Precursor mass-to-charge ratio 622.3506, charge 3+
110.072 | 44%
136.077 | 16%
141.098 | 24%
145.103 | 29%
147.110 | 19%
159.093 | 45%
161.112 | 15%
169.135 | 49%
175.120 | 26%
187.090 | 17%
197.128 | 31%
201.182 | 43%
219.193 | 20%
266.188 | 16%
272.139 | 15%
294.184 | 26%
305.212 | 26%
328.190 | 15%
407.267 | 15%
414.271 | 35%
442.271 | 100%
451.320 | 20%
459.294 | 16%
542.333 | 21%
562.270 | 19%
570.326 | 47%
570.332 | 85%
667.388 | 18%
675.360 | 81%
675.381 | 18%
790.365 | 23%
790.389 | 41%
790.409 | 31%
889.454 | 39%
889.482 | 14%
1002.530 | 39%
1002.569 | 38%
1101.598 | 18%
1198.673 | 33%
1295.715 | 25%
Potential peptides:
* (+304.21)-HQPPVLVDLSWNR, 0.99
Molecular formula: C78[13C]7H133N24[15N]O22
Monoisotopic mass: 1864.0262 Da
Precursor mass error: +2.0 ppm
Share of listed intensity explained: 68%
Observed mass: 1864.030 Da
Peptide ends: one end was not made by the enzyme
Residues the ladder does not order: S10-N12
Peak labels: immonium H (110.072), immonium W (159.093), internal-PV-CO (169.135), y(1) (175.120), internal-PV (197.128), y(2)-NH3 (272.139), internal-PPV (294.184), intact tag (305.212), internal-LVD (328.190), internal-PPVL (407.267), a(1) (414.271), b(1) (442.271), a(2) (542.333), y(4) (562.270), b(2) (570.332), b(3) (667.388), y(5) (675.360), y(6) (790.389), y(7) (889.454), y(8) (1002.530), y(9) (1101.598), y(10) (1198.673), y(11) (1295.715)

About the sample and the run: Sample source (organism): Arachis hypogaea. Digest: trypsin. The experiment used TripleTOF 5600 as its mass spectrometer.